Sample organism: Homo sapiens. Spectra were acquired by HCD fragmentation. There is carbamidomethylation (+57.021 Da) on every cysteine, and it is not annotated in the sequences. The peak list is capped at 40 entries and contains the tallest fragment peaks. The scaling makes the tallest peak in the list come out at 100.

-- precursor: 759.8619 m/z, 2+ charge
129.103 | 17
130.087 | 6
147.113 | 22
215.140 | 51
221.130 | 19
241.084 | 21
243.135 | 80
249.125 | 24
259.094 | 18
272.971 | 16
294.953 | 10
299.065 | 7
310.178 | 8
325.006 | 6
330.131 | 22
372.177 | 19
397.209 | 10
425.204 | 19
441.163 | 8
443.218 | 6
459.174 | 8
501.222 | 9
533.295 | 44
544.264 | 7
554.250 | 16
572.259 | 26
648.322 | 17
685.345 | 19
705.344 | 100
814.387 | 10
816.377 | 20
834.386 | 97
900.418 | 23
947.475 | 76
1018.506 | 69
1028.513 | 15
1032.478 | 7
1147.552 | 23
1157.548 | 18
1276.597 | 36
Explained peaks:
mz,ion
705.344,y7
834.386,y8
243.135,b2
947.475,y9
1018.506,y10
215.140,a2
533.295,y5
1276.597,y12
572.259,b5
1147.552,y11
147.113,y1
330.131,internal-EEA
241.084,internal-EE-H2O
816.377,y8-H2O
685.345,b6
372.177,b3
259.094,internal-EE
129.103,y1-H2O
648.322,y6
554.250,b5-H2O
814.387,b7
501.222,b4
459.174,internal-EEEA
544.264,a5
443.218,internal-EEAL
130.087,y1-NH3
Putative IDs:
1. LEEEALEGDGSLEK - 90%
Precursor error: -0.3 ppm | Explained intensity: 81% | Organism: Homo sapiens | Stretches of unproven order: L1-E2, G10-E13